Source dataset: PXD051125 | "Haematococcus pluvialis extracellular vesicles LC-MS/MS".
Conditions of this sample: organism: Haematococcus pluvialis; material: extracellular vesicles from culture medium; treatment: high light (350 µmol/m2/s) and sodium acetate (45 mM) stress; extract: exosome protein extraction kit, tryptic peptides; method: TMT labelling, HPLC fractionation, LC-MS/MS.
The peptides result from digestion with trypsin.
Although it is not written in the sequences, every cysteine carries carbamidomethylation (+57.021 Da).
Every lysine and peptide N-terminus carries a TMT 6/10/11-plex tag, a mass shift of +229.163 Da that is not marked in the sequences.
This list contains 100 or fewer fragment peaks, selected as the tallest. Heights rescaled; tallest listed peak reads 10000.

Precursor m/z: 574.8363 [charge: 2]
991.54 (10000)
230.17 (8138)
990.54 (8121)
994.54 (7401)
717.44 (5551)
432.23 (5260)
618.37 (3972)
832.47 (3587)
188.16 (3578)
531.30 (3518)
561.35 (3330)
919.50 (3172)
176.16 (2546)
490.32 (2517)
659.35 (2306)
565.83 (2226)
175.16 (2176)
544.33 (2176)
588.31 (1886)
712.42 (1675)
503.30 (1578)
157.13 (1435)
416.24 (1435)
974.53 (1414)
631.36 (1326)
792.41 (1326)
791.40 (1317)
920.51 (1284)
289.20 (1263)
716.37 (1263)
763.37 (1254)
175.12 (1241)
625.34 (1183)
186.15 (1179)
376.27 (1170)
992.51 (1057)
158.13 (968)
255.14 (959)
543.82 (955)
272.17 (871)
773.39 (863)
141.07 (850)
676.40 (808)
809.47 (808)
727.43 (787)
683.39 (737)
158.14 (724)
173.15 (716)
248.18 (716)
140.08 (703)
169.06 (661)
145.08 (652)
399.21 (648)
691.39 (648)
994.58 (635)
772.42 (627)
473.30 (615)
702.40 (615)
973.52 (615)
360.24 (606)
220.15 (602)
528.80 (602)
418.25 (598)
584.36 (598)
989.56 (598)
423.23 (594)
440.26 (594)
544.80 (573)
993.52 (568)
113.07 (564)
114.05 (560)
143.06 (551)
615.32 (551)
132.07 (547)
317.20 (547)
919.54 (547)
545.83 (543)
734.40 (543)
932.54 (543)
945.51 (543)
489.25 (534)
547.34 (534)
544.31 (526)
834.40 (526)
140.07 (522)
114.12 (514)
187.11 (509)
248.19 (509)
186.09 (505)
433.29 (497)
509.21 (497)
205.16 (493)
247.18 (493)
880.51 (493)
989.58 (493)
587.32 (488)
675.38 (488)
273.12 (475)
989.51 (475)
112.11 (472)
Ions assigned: y1 +K (376.27) | y2 +G (433.29) | y3 +G (490.32) | y4 +A (561.35) | y5 +G (618.37) | y6 +V (717.44) | y7 +D (832.47) | b1 +S (317.20) | b2 +D (432.23) | b3 +V (531.30) | b4 +G (588.31) | b5 +A (659.35) | b6 +G (716.37) | b7 +G (773.39) | y4-NH3 (544.33) | a1 (289.20) | a3 (503.30) | parent-H2O++ (565.83) | tag ion (230.17)
Match: SDVGAGGK
How sure: 0.99
Mods: only the fixed ones
Monoisotopic mass: 1147.6603 Da
Share of listed intensity explained: 36%
Backbone bonds with an ion: 7 of 7
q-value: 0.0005
Measured neutral mass: 1147.658 Da
Order taken from the database: none